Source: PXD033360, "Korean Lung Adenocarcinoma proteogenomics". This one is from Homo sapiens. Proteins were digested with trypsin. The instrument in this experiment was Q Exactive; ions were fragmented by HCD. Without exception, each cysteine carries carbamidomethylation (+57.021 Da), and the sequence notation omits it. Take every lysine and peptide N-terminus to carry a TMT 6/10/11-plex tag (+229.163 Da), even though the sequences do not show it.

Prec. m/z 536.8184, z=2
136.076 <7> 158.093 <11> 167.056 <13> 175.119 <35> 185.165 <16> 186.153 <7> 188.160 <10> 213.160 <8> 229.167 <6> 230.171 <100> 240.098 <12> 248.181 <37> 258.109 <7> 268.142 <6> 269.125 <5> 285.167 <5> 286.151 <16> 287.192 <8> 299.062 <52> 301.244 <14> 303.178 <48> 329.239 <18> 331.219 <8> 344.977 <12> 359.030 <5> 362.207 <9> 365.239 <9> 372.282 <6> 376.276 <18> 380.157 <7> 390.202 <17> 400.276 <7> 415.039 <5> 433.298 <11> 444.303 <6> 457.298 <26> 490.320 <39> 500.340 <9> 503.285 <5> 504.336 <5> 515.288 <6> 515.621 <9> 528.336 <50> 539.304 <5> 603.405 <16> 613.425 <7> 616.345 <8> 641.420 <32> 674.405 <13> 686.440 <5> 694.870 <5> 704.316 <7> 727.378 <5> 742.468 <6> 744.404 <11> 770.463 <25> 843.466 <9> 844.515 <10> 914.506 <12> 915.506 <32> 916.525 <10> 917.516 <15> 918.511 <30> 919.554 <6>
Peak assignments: y1 at 175.119 | y2 at 303.178 | y5 at 616.345 | y6 at 744.404 | b1 at 329.239 | b2 at 457.298 | b3 at 528.336 | b4 at 641.420 | b5 at 770.463 | y1-NH3 at 158.093 | y2-H2O at 285.167 | y2-NH3 at 286.151 | y6-NH3 at 727.378 | a1 at 301.244 | a3 at 500.340 | a4 at 613.425 | a5 at 742.468 | whole tag at 230.171
Best match: VQALEQR, probability 0.99
Calculated mass: 1071.6239 Da
Backbone bonds with an ion: 6 of 6
Species: Homo sapiens